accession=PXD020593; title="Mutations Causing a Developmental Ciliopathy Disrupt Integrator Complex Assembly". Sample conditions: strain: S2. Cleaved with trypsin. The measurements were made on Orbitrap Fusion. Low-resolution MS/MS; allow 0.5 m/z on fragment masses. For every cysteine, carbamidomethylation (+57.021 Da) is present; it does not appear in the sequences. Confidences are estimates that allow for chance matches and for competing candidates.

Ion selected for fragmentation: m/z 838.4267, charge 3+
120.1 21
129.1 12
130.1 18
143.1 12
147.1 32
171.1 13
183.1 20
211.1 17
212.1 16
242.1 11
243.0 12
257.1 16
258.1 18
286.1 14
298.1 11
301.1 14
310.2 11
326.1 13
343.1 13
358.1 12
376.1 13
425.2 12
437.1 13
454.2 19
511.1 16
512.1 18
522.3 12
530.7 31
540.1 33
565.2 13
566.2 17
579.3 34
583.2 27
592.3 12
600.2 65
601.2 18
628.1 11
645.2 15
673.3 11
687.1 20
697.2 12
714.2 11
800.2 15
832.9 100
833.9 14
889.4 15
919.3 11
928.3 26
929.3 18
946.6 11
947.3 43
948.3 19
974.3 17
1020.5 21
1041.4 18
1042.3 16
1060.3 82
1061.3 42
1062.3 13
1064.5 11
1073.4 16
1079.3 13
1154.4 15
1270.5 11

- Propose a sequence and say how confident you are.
  VADTSFDLPEANVLIQISSHGGSR (99%)

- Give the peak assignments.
  120.1 immonium F
171.1 b2
257.1 y5²⁺
258.1 a3
286.1 b3
301.1 y3-H2O or y6²⁺
358.1 y4-H2O
376.1 y4
583.2 y6-NH3
600.2 y6
601.2 y6 isotope
687.1 y7
800.2 y8
832.9 y16²⁺
889.4 y17²⁺
928.3 y9
929.3 y9 isotope
947.3 y18²⁺
1020.5 y19²⁺
1041.4 y10
1060.3 b20-H2O²⁺
1154.4 y11

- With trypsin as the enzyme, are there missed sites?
  There are none.

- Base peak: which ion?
  The ion y16²⁺ gives the peak at m/z 832.9; it corresponds to the last 16 residues (PEANVLIQISSHGGSR), charge 2+.